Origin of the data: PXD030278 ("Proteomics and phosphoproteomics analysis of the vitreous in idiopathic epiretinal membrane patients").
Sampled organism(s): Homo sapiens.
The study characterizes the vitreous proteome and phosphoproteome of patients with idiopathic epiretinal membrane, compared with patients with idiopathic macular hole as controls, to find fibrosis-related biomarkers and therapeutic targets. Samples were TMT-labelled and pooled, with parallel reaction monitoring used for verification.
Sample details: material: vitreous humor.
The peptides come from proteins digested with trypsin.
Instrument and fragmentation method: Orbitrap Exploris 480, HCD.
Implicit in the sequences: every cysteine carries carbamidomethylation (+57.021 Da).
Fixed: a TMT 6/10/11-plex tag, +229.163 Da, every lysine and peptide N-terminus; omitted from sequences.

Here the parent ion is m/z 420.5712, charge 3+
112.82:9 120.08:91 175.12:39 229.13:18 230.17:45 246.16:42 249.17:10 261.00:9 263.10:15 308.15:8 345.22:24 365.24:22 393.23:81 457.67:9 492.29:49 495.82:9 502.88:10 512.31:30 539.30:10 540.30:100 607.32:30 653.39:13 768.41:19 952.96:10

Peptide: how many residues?
Peptide length = 8 residues.

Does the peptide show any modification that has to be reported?
Nope.

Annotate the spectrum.
175.12 is y1 | 246.16 is y2 | 345.22 is y3 | 492.29 is y4 | 607.32 is y5 | 393.23 is b1 | 540.30 is b2 | 653.39 is b3 | 768.41 is b4 | 229.13 is y2-NH3 | 365.24 is a1 | 512.31 is a2 | 263.10 is internal DF | 120.08 is imm F | 230.17 is cleaved tag

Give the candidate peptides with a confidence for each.
YFIDFVAR [0.99]